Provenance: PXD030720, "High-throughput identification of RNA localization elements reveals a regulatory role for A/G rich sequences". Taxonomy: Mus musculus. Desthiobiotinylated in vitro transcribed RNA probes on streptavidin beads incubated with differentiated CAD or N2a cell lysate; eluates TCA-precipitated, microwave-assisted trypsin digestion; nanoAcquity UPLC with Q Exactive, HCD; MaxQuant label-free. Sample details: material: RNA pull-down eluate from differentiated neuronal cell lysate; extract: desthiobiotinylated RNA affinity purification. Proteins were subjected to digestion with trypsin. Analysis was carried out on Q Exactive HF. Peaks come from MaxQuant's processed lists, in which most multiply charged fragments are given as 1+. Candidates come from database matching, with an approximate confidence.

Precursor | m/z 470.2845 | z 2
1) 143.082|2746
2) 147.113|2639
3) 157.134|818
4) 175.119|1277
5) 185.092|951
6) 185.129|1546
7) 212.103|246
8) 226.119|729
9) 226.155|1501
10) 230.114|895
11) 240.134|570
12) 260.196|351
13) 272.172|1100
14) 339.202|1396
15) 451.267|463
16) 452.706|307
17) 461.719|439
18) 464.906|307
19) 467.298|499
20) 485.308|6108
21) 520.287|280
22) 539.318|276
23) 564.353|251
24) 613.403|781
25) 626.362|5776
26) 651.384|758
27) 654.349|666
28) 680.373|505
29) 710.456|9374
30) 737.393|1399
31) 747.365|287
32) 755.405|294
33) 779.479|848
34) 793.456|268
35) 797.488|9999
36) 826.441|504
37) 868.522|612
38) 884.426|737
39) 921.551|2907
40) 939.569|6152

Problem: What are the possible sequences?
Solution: AASPKPGALK [99%]

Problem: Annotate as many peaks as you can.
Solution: 797.488 y8; 710.456 y7; 485.308 y5; 143.082 b2; 147.113 y1; 185.129 int(AL); 226.155 int(PK); 339.202 int(PGAL); 185.092 int(SP); 230.114 b3; 779.479 y8-H2O; 157.134 int(AL-CO); 613.403 y6; 226.119 int(PGA); 868.522 y9; 680.373 b8; 451.267 int(PKPGA); 260.196 y2; 793.456 b9; 564.353 int(PKPGAL); 212.103 b3-H2O